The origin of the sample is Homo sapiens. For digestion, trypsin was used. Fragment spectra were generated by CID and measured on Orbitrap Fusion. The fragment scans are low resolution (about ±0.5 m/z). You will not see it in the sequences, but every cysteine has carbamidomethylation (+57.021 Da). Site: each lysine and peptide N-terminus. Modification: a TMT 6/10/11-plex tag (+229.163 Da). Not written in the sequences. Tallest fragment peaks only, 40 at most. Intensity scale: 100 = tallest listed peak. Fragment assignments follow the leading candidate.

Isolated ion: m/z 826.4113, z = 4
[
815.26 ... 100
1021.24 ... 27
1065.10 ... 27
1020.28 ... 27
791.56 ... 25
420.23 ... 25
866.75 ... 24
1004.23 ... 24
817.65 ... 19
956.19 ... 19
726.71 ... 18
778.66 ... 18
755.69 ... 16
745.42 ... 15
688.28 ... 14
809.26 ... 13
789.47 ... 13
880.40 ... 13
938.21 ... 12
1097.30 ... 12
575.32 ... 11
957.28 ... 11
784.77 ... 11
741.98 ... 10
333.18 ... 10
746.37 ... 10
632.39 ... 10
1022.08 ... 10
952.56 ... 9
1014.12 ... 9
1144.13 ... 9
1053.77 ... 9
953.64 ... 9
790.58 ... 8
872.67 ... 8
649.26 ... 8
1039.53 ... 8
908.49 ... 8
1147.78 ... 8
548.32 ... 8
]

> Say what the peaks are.
y(17)++ at 1004.23 | b(15)++ at 956.19 | b(17)+++ at 726.71 | b(5) at 745.42 | y(6) at 688.28 | y(7) at 789.47 | y(19)++ at 1097.30 | y(5) at 575.32 | b(4) at 632.39 | y(8) at 952.56 | y(18)++ at 1053.77 | y(7) M+1 at 790.58 | b(21)+++ at 872.67 | y(9) at 1039.53 | b(6) at 908.49 | y(20)++ at 1147.78

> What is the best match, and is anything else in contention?
DTGEIYTTSVTLDREEHSSYTLTVEAR [99%]

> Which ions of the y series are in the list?
y5, y6, y7, y8, y9, y17, y18, y19 and y20.

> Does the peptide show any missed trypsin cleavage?
1 missed, following R14.

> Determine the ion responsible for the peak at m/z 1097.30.
At m/z 1097.30 the ion is y(19)++, which denotes the last 19 residues (SVTLDREEHSSYTLTVEAR), charge 2+.